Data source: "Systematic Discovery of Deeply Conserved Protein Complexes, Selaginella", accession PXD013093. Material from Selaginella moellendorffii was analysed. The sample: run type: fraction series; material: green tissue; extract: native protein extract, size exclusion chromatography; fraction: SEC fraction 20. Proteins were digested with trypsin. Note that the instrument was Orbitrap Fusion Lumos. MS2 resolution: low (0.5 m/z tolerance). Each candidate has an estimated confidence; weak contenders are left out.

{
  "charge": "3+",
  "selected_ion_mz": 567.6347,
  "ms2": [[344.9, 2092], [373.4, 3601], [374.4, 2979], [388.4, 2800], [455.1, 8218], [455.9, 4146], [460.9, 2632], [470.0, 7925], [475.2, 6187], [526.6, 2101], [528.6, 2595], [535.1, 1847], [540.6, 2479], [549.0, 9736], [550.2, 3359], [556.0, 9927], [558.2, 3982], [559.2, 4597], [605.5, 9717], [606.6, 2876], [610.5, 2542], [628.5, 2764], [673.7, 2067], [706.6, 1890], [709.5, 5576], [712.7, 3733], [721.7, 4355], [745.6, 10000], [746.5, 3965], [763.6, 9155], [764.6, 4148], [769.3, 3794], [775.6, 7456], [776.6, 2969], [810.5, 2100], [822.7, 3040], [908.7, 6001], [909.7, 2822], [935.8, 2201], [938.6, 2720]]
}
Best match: LKQEEFYGTPTFLK
Estimated probability: 90%
Other possibilities: none in contention
Elemental formula: C81H121N17O23
Calculated monoisotopic mass: 1699.8821 Da
Precursor mass error: +0.1 ppm
Bonds covered: 6 of 13
Interpreted peaks: {"y5": 605.5, "y6": 706.6, "y7": 763.6, "b5": 628.5, "b6": 775.6, "b6^2": 388.4, "b7": 938.6, "b7^2": 470.0, "b9^2": 549.0, "b12^2": 721.7, "y9-H2O^2": 528.6, "b5-H2O": 610.5, "b7-H2O^2": 460.9, "y5 M+1": 606.6, "y7 M+1": 764.6, "b6 M+1": 776.6}